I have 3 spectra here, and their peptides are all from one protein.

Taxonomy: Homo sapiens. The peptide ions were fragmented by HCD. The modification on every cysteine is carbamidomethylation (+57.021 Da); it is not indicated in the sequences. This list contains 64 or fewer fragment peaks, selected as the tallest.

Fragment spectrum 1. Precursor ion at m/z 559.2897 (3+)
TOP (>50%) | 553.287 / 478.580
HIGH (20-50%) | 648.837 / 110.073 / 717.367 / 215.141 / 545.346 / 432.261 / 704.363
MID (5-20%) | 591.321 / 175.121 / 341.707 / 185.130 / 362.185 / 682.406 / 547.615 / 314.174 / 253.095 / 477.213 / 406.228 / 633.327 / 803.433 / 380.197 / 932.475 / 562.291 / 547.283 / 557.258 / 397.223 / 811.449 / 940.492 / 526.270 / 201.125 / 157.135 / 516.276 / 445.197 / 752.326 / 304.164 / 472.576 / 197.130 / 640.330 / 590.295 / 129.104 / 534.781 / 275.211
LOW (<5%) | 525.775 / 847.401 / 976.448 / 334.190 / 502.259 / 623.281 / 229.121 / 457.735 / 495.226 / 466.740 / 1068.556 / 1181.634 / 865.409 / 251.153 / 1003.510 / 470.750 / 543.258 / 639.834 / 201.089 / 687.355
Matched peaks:
ion	m/z
y1 +R	175.121
y2 +E	304.164
y3 +K	432.261
y4 +I	545.346
y5 +H	682.406
y5(2+)	341.707
y6 +E	811.449
y6(2+)	406.228
y7 +E	940.492
y7(2+)	470.750
y8 +Q	1068.556
y8(2+)	534.781
y9 +L	1181.634
y9(2+)	591.321
y10(2+) +D	648.837
y11(2+) +H	717.367
y11(3+)	478.580
y12(3+) +I	516.276
b3 +EIH	380.197
b4 +D	495.226
b7 +LQE	865.409
y6-H2O(2+)	397.223
y8-H2O(2+)	525.775
y8-NH3(2+)	526.270
y10-H2O(2+)	639.834
y10-NH3(2+)	640.330
b3-H2O	362.185
b4-H2O	477.213
b5-H2O	590.295
b7-H2O	847.401
b8-H2O	976.448
b9-H2O(2+)	557.258
a2	215.141
precursor-H2O(3+)	553.287
int. DL-CO	201.125
int. DL	229.121
int. IH	251.153
int. HD	253.095
Imm-H	110.073
Putative peptide: EIHDLQEEHIKER
Chance of being right: 0.99

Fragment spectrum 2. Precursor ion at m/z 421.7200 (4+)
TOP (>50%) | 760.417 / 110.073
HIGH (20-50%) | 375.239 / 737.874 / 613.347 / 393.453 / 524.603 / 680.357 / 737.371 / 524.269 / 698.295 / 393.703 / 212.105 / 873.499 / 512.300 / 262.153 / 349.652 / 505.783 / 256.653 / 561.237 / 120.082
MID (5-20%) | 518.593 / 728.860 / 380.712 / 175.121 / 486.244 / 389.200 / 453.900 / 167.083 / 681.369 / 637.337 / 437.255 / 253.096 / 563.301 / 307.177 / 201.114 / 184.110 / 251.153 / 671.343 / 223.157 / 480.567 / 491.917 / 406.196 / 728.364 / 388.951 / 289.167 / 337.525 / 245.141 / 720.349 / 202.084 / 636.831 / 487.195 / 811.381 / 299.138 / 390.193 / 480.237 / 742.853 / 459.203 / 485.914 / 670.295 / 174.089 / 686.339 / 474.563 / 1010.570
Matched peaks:
ion	m/z
y1 +R	175.121
y2 +S	262.153
y3 +I	375.239
y4 +H	512.300
y4(2+)	256.653
y5 +T	613.347
y5(2+)	307.177
y6 +F	760.417
y6(2+)	380.712
y7 +I	873.499
y7(2+)	437.255
y8 +H	1010.570
y8(2+)	505.783
y8(3+)	337.525
y9(2+) +D	563.301
y10(2+) +F	636.831
y11(3+) +S	453.900
y12(2+) +N	737.371
y12(3+)	491.917
y13(3+) +P	524.269
y13(4+)	393.453
b7	811.381
b7(2+)	406.196
y11-H2O(2+)	671.343
y12-H2O(2+)	728.364
y12-NH3(2+)	728.860
int. NS-CO	174.089
int. PN-CO	184.110
int. NS	202.084
int. PN	212.105
int. HI-CO	223.157
int. HI	251.153
int. DH	253.096
int. PNS	299.138
int. SFDH	487.195
int. PNSFD	561.237
int. PNSFDH	698.295
Imm-H	110.073
Imm-F	120.082
y13(4+) M+1	393.703
y13(3+) M+1	524.603
y12(2+) M+1	737.874
Putative peptide: IPNSFDHIFTHISR
Chance of being right: 0.90

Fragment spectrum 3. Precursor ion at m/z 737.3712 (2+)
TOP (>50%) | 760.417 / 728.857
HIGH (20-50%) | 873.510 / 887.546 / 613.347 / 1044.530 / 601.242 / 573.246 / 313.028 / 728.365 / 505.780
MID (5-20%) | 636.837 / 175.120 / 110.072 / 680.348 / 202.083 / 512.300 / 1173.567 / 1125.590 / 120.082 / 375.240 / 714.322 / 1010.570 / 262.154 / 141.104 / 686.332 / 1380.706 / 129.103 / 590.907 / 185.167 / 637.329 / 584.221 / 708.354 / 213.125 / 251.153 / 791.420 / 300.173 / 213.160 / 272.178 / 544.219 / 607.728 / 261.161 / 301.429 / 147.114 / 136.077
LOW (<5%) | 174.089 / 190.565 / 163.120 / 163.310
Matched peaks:
ion	m/z
y1 +R	175.120
y2 +S	262.154
y3 +I	375.240
y4 +H	512.300
y5 +T	613.347
y6 +F	760.417
y7 +I	873.510
y8 +H	1010.570
y8(2+)	505.780
y9 +D	1125.590
y10(2+) +F	636.837
y11(2+) +S	680.348
b2 +NS	202.083
b5 +FDH	601.242
b6 +I	714.322
b5-NH3	584.221
a2	174.089
a5	573.246
a6	686.332
precursor-H2O(2+)	728.365
precursor-NH3(2+)	728.857
int. HI	251.153
int. IF	261.161
Imm-H	110.072
Imm-F	120.082
Putative peptide: NSFDHIFTHISR
Chance of being right: 0.99

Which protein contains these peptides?
Kinesin-like protein KIF3B (KIF3B, O15066).

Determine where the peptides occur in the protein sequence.
IPNSFDHIFTHISR (119-132), NSFDHIFTHISR (121-132), EIHDLQEEHIKER (554-566).

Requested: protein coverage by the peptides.
27 of 747 amino acid residues (4%).